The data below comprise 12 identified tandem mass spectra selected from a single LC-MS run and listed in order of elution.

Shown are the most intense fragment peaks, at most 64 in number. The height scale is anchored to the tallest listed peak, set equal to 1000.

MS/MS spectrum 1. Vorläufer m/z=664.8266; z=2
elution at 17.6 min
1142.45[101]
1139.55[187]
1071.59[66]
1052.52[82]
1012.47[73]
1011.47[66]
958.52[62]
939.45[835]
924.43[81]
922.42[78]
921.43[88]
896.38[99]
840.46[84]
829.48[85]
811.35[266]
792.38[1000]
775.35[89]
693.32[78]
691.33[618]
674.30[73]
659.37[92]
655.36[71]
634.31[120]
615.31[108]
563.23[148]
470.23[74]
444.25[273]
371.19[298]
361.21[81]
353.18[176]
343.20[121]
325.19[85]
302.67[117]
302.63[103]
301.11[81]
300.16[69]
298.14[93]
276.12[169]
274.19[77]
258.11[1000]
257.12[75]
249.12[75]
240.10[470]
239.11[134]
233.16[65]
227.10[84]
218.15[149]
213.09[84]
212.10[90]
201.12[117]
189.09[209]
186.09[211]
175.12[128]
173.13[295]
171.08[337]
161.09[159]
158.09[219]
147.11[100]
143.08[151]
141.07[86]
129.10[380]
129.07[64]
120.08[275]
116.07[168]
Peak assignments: y1 at 147.11; y5 at 634.31; y6 at 691.33; y7 at 792.38; y8 at 939.45; y8^2 at 470.23; y9 at 1052.52; y10 at 1139.55; b2 at 189.09; b3 at 276.12; y1-H2O at 129.10; y6-NH3 at 674.30; y7-NH3 at 775.35; y8-H2O at 921.43; y8-NH3 at 922.42; b2-H2O at 171.08; b3-H2O at 258.11; b4-H2O at 371.19; a2 at 161.09; int. SL-CO at 173.13; int. SL at 201.12; int. FT at 249.12; immonium F at 120.08
Suggested sequence: STSLFTGGNC(+57.02)RK as its M+1 isotope
Chance of being right: 99%
Alternative assignments: none in contention

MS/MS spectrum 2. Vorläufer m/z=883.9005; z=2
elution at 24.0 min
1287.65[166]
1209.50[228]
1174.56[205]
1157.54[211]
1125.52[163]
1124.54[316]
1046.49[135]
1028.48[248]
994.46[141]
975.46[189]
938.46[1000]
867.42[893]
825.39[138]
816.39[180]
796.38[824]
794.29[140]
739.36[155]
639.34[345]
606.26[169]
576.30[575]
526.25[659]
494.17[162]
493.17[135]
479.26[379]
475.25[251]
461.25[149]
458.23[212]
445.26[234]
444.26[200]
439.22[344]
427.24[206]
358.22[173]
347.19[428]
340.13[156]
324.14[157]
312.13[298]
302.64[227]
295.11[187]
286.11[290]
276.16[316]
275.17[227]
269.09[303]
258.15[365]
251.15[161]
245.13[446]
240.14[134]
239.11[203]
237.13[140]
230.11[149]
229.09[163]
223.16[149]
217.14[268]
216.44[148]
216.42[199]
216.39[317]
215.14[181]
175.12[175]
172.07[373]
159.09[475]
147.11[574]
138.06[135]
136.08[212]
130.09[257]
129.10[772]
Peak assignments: y1 at 147.11; y2 at 276.16; y3 at 347.19; y4 at 475.25; y5 at 576.30; y6 at 739.36; y7 at 796.38; y8 at 867.42; y9 at 938.46; y10 at 1124.54; b2 at 172.07; b3 at 229.09; b4 at 286.11; y1-H2O at 129.10; y1-NH3 at 130.09; y2-H2O at 258.15; y4-NH3 at 458.23; b4-NH3 at 269.09; b5-NH3 at 340.13; int. TQ at 230.11; immonium Y at 136.08; immonium W at 159.09
Suggested sequence: NGGGAGNNWAAGYTQAEK as its M+1 isotope
Chance of being right: 99%
Alternative assignments: none in contention

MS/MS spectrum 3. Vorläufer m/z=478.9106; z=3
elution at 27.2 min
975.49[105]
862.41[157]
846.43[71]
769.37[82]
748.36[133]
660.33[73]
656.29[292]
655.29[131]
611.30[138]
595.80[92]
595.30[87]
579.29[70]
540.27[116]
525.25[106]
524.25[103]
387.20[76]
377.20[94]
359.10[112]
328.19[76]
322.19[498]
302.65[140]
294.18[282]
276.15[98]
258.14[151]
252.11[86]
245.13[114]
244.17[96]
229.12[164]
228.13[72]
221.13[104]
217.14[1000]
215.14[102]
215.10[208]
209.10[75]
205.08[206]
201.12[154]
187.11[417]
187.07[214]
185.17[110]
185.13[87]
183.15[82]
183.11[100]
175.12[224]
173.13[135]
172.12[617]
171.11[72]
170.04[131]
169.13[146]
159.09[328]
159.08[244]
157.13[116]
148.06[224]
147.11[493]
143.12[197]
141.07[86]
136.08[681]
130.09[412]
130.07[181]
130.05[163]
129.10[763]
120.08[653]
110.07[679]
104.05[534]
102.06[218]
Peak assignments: y1 at 147.11; y2 at 276.15; y3 at 377.20; y4 at 540.27; y5 at 611.30; y6 at 748.36; y7 at 862.41; y8 at 975.49; y10^2 at 595.30; b2 at 245.13; y1-H2O at 129.10; y1-NH3 at 130.09; y2-H2O at 258.14; a2 at 217.14; int. IDV at 328.19; immonium E at 102.06; immonium M at 104.05; immonium H at 110.07; immonium Y at 136.08
Suggested sequence: MIDVLNHAYTEK as its M+1 isotope
Chance of being right: 99%
Alternative assignments: none in contention

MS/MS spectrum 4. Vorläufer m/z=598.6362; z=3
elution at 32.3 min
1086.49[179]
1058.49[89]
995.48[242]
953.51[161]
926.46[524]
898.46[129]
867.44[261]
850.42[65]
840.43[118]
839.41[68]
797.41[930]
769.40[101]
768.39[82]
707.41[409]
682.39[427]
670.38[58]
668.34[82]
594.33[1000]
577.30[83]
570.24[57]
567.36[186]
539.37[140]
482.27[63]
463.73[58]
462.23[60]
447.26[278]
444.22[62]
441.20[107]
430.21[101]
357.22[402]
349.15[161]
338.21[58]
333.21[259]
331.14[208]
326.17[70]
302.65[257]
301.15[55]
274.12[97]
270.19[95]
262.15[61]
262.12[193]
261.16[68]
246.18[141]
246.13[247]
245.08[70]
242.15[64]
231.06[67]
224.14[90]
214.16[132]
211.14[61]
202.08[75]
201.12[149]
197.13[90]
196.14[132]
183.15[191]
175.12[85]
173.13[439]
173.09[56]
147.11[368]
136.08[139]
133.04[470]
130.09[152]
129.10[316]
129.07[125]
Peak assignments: y1 at 147.11; y2 at 246.18; y3 at 333.21; y4 at 447.26; y5 at 594.33; y6 at 707.41; y7 at 867.44; b2 at 201.12; b3 at 357.22; b5 at 567.36; b6 at 682.39; b7 at 797.41; b8 at 926.46; b8^2 at 463.73; b9 at 1086.49; y1-H2O at 129.10; y1-NH3 at 130.09; y5-NH3 at 577.30; y7-NH3 at 850.42; a2 at 173.13; a5 at 539.37; a8 at 898.46; a9 at 1058.49; int. PI-CO at 183.15; int. NS at 202.08; int. PI at 211.14; int. DD at 231.06; int. DE at 245.08; int. C(+57.02)I-CO at 246.13; int. IF at 261.16; int. FN at 262.12; int. C(+57.02)I at 274.12; int. NSV at 301.15; int. PID at 326.17; int. FNS-H2O at 331.14; int. FNS at 349.15; int. PIDD at 441.20; int. IFNS at 462.23; int. RPID at 482.27; int. PIDDE at 570.24; immonium C(cam) at 133.04
Suggested sequence: SLRPIDDEC(+57.02)IFNSVK as its M+1 isotope
Chance of being right: 99%
Alternative assignments: none in contention

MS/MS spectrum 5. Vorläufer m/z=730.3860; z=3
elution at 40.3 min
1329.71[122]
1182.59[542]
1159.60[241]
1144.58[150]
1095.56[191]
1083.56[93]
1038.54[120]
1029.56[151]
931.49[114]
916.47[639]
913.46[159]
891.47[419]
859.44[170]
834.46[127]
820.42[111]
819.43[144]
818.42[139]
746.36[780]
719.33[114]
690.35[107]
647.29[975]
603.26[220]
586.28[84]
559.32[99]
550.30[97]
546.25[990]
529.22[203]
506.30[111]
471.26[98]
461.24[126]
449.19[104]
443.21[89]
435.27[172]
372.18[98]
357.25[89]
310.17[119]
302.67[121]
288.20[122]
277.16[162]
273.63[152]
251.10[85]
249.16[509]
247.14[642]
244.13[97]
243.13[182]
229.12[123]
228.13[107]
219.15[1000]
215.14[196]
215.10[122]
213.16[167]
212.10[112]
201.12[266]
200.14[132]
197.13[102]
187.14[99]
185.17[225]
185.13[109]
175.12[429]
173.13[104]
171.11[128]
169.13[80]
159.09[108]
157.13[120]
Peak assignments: y1 at 175.12; y3 at 449.19; y4 at 546.25; y4^2 at 273.63; y5 at 647.29; y6 at 746.36; y7 at 859.44; y8 at 916.47; y9 at 1029.56; y10 at 1144.58; b2 at 247.14; b4 at 461.24; b8 at 931.49; b10 at 1159.60; b12 at 1329.71; y4-NH3 at 529.22; a2 at 219.15; int. IG at 171.11; int. VT-CO at 173.13; int. LV-CO at 185.17; int. NI-CO at 200.14; int. VT at 201.12; int. PN at 212.10; int. LV at 213.16; int. VD at 215.10; int. NI at 228.13; int. DI at 229.12; int. DK at 244.13; int. VDID at 443.21; int. IDKN at 471.26
Suggested sequence: FVVDIDKNIDIGLVTPNC(+57.02)R as its M+1 isotope
Chance of being right: 99%
Alternative assignments: none in contention

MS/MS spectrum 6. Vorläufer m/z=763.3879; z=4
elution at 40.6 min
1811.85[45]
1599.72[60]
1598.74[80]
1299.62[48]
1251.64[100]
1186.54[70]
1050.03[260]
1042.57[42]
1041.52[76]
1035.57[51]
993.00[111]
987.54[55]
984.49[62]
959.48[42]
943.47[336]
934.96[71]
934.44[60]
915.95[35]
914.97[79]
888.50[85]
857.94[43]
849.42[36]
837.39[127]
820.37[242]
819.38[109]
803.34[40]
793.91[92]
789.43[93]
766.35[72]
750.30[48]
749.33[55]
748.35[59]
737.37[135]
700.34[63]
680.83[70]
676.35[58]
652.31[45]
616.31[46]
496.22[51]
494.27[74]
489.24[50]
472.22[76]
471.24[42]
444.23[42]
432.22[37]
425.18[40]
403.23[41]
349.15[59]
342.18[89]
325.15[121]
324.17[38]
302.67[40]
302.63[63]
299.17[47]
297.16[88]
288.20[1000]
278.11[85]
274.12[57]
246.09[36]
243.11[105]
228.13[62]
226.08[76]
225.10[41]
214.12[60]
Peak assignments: y2 at 288.20; y3 at 403.23; y8 at 987.54; y8^2 at 494.27; y10^2 at 616.31; y11^2 at 680.83; y12^2 at 737.37; y13^2 at 793.91; y14^2 at 857.94; y15^2 at 914.97; y16^2 at 943.47; y17^2 at 993.00; y18^2 at 1050.03; b2 at 243.11; b3 at 342.18; b4 at 489.24; b5 at 652.31; b6 at 766.35; b7 at 837.39; y14-NH3^2 at 849.42; y16-NH3^2 at 934.96; y17-NH3^2 at 984.49; y18-NH3^2 at 1041.52; b2-H2O at 225.10; b2-NH3 at 226.08; b3-H2O at 324.17; b3-NH3 at 325.15; b4-H2O at 471.24; b4-NH3 at 472.22; b6-H2O at 748.35; b6-NH3 at 749.33; b7-H2O at 819.38; b7-NH3 at 820.37; int. NV at 214.12; int. IN at 228.13; int. YN at 278.11; int. NAI at 299.17; int. YNA at 349.15; int. FYN at 425.18; int. FYNA at 496.22
Suggested sequence: QNVFYNAINVGNQLIEEDNRGKEDIR as its M+2 isotope
Chance of being right: 99%
Alternative assignments: none in contention

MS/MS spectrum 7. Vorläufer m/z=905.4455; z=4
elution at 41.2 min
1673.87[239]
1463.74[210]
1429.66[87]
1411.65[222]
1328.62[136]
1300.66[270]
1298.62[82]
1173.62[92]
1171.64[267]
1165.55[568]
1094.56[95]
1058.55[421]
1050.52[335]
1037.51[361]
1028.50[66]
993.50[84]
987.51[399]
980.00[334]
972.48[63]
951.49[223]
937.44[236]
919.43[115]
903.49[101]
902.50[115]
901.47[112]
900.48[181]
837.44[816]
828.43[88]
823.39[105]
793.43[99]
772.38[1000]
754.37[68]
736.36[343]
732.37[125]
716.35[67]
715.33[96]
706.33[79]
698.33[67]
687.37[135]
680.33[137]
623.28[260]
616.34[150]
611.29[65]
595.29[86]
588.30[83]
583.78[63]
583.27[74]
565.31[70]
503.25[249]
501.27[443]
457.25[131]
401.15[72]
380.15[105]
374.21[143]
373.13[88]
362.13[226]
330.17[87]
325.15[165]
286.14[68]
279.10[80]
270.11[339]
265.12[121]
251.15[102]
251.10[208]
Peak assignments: y4 at 501.27; y5 at 588.30; y7 at 772.38; y8 at 900.48; y9 at 987.51; y10 at 1058.55; y11 at 1171.64; y12 at 1300.66; y13 at 1463.74; y13^2 at 732.37; y15 at 1673.87; y15^2 at 837.44; y17^2 at 951.49; y18^2 at 980.00; y19^2 at 1037.51; b4 at 373.13; b6 at 623.28; b7 at 736.36; b8 at 823.39; b9 at 937.44; b10 at 1050.52; b11 at 1165.55; b12 at 1328.62; b13 at 1429.66; b13^2 at 715.33; y5-NH3^2 at 286.14; y7-H2O at 754.37; y15-H2O^2 at 828.43; y19-H2O^2 at 1028.50; b9-H2O at 919.43; b13-H2O at 1411.65; b13-H2O^2 at 706.33; a6 at 595.29; int. DY-CO at 251.10; int. IH at 251.15; int. YT at 265.12; int. DGP at 270.11; int. DY at 279.10; int. TID at 330.17; int. DYT-H2O at 362.13; int. PLY at 374.21; int. DYT at 380.15; int. DGPM at 401.15; int. PLYE at 503.25; int. PLYEL at 616.34; int. PLYELA at 687.37
Suggested sequence: GDAEIHISNIDYTIDGPMPLYELASKPSSPQEK as its M+3 isotope
Chance of being right: 99%
Alternative assignments: none in contention

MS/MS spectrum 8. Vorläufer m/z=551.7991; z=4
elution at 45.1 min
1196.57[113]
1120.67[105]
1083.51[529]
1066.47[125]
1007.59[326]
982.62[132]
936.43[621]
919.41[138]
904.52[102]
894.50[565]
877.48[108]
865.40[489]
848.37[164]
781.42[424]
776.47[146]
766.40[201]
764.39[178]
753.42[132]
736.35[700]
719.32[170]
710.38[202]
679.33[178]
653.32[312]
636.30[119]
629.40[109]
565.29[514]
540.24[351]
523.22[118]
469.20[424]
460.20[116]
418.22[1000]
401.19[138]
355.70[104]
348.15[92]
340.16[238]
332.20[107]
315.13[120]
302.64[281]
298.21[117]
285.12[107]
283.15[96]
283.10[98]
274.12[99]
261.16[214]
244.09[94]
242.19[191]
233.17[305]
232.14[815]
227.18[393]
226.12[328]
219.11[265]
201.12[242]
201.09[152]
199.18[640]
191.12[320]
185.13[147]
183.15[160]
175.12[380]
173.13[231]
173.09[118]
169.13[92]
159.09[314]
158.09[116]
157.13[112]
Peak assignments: y1 at 175.12; y2 at 232.14; y3 at 418.22; y4 at 565.29; y4^2 at 283.15; y5 at 679.33; y6 at 736.35; y7 at 865.40; y8 at 936.43; y9 at 1083.51; b2 at 242.19; b6 at 710.38; b6^2 at 355.70; b7 at 781.42; b8 at 894.50; b9 at 1007.59; b10 at 1120.67; y1-NH3 at 158.09; y3-NH3 at 401.19; y6-NH3 at 719.32; y7-NH3 at 848.37; y8-NH3 at 919.41; y9-NH3 at 1066.47; b7-NH3 at 764.39; b8-NH3 at 877.48; a7 at 753.42; int. AI-CO at 157.13; int. EA-CO at 173.09; int. AI at 185.13; int. FA-CO at 191.12; int. II-CO at 199.18; int. EA at 201.09; int. FA at 219.11; int. PQ at 226.12; int. II at 227.18; int. IF-CO at 233.17; int. NE at 244.09; int. IF at 261.16; int. AII at 298.21; int. NEA at 315.13; int. IFA at 332.20; int. PQN at 340.16; int. FAE at 348.15; int. PQNE at 469.20; int. PQNEA at 540.24; int. PQNEAI at 653.32; immonium W at 159.09
Suggested sequence: KIPQNEAIIIFAEGNFWGR as its M+1 isotope
Chance of being right: 99%
Alternative assignments: none in contention

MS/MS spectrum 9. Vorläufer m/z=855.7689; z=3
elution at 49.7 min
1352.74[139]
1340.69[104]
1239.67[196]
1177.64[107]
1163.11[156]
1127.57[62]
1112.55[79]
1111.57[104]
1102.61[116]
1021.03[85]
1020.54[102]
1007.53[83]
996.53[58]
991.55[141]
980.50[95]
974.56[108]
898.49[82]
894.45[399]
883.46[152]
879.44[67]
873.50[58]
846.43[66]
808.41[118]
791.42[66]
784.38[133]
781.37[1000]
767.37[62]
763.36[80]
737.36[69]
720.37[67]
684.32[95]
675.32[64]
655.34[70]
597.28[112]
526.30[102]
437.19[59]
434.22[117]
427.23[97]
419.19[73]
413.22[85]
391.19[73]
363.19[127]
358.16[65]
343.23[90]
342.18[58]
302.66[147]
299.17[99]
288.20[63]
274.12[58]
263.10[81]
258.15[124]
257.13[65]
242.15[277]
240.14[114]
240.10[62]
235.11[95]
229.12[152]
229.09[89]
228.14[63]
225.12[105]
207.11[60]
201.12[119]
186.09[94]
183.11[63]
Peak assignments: y3 at 363.19; y4 at 434.22; y5 at 597.28; y6 at 684.32; y7 at 781.37; y7^2 at 391.19; y8 at 894.45; y9 at 1007.53; b3 at 299.17; b4 at 427.23; b5 at 526.30; b6 at 655.34; b7 at 784.38; b8 at 883.46; b9 at 996.53; b10 at 1111.57; y2-H2O at 258.15; y7-H2O at 763.36; b7-NH3 at 767.37; int. GQ at 186.09; int. VE-CO at 201.12; int. YA-CO at 207.11; int. QV at 228.14; int. NN at 229.09; int. VE at 229.12; int. YA at 235.11; int. QQ at 257.13; int. DF at 263.10; int. NNL at 342.18; int. VEE at 358.16; int. GQQV at 413.22; int. PSYA at 419.19
Suggested sequence: LGQQVEEVIDFANNLLPSYASEK as its M+1 isotope
Chance of being right: 95%
Alternative assignments: none in contention

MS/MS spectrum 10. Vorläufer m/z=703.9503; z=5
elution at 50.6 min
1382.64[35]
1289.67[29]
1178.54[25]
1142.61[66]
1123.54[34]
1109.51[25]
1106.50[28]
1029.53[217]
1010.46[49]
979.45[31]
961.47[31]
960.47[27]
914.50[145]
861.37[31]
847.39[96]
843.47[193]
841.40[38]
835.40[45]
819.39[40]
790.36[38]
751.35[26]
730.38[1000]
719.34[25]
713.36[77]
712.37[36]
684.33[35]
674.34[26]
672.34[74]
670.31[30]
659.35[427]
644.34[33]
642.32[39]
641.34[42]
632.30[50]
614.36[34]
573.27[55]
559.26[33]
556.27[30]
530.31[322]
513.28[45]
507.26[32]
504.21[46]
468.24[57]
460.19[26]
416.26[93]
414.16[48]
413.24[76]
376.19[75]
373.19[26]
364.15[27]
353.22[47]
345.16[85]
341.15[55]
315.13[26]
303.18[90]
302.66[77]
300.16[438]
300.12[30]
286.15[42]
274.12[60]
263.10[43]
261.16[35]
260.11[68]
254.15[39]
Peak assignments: y2 at 303.18; y3 at 416.26; y4 at 530.31; y5 at 659.35; y6 at 730.38; y7 at 843.47; y8 at 914.50; y9 at 1029.53; y10 at 1142.61; y11 at 1289.67; b3 at 300.16; b4 at 413.24; b5 at 573.27; b6 at 672.34; b7 at 835.40; b9 at 979.45; b15^2 at 841.40; y2-NH3 at 286.15; y4-NH3 at 513.28; y5-H2O at 641.34; y5-NH3 at 642.32; y6-H2O at 712.37; y6-NH3 at 713.36; b14-NH3^2 at 751.35; b21-NH3^2 at 1178.54; int. C(+57.02)V at 260.11; int. FL at 261.16; int. DF at 263.10; int. LC(+57.02) at 274.12; int. AEN at 315.13; int. PDQ at 341.15; int. ALC(+57.02) at 345.16; int. TDF at 364.15; int. LC(+57.02)V at 373.19; int. DFL at 376.19; int. PDQY at 504.21
Suggested sequence: DLALC(+57.02)VYGSAKPDQYLNTTDFLDAIAENLQR as its M+1 isotope
Chance of being right: 95%
Alternative assignments: none in contention

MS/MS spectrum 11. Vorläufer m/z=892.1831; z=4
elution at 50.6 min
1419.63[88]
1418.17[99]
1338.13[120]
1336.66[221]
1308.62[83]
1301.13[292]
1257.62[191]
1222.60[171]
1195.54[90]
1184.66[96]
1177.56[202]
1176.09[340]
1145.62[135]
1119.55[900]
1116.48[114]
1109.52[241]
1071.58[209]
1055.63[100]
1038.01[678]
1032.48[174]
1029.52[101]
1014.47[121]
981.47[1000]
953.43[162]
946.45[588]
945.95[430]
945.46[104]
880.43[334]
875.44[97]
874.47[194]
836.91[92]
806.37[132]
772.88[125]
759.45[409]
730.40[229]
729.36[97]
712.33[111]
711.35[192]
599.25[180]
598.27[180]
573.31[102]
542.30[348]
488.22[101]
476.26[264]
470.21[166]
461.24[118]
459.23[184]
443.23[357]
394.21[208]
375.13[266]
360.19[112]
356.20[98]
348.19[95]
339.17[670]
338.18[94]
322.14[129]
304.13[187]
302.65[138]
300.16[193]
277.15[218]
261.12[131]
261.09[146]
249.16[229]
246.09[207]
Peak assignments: y4 at 476.26; y7 at 759.45; y8 at 874.47; y10 at 1145.62; y10^2 at 573.31; y13^2 at 772.88; y14^2 at 836.91; y15^2 at 880.43; y16^2 at 945.95; y17^2 at 981.47; y18^2 at 1038.01; y19^2 at 1119.55; y20^2 at 1176.09; y21^2 at 1257.62; y22^2 at 1301.13; y23^2 at 1336.66; y24^2 at 1418.17; b3 at 356.20; b6 at 729.36; y4-NH3 at 459.23; b3-H2O at 338.18; b3-NH3 at 339.17; b4-NH3 at 470.21; b5-H2O at 598.27; b5-NH3 at 599.25; b6-H2O at 711.35; b6-NH3 at 712.33; b8-H2O at 945.46; b8-NH3 at 946.45; b9-H2O at 1032.48; b10-H2O at 1195.54; b11-H2O at 1308.62; int. NM at 246.09; int. LY-CO at 249.16; int. ME at 261.09; int. LY at 277.15; int. YAS-H2O at 304.13; int. YAS at 322.14; int. LYA at 348.19; int. NME at 375.13; int. INME at 488.22
Suggested sequence: QINMELYASYLYLAMSQHFDRDDVALPGFR as its M+2 isotope
Chance of being right: 99%
Alternative assignments: none in contention

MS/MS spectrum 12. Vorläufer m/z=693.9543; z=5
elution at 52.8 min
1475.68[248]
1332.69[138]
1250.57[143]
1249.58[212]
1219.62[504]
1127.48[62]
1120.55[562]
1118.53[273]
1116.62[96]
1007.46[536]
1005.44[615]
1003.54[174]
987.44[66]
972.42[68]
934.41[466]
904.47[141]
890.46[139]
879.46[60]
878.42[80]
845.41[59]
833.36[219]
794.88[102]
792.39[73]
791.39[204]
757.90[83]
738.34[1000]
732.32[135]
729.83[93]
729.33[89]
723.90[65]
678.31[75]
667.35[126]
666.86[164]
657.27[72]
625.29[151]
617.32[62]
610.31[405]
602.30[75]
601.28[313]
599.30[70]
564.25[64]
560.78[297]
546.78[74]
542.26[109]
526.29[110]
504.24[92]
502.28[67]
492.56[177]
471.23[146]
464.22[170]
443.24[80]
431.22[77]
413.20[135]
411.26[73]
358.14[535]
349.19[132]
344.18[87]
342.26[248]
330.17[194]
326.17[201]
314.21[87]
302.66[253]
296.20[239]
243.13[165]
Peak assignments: y3 at 349.19; y4 at 464.22; y5 at 601.28; y6 at 732.32; y7 at 833.36; y8 at 934.41; y9 at 1005.44; y10 at 1118.53; y11 at 1249.58; y11^2 at 625.29; y13 at 1475.68; y13^2 at 738.34; y13^3 at 492.56; y14^2 at 794.88; y15^2 at 845.41; b3 at 330.17; b8 at 878.42; b9 at 1007.46; b9^2 at 504.24; b10 at 1120.55; b10^2 at 560.78; b11 at 1219.62; b11^2 at 610.31; b12 at 1332.69; b12^2 at 666.86; y6-NH3^2 at 358.14; y9-H2O at 987.44; y13-H2O^2 at 729.33; y13-NH3^2 at 729.83; b14-H2O^2 at 757.90; b16-NH3^2 at 879.46; int. EL at 243.13; int. LLS-H2O at 296.20; int. LLS at 314.21; int. LET-H2O at 326.17; int. LET at 344.18; int. SLET at 431.22; int. LPEM at 471.23; int. PEMLA at 542.26
Suggested sequence: SELSGKFEELVLLSLETLPEMLATTMHDAMK as its M+2 isotope
Chance of being right: 99%
Alternative assignments: none in contention

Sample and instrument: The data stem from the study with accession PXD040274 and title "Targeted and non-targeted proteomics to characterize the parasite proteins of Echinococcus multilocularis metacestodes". Species sampled: Echinococcus multilocularis. Sample details: material: metacestode vesicle tissue; method: nanoLC C18, Q Exactive, data-dependent label-free. Peptides were generated by digestion with trypsin. Fragmentation mode: HCD.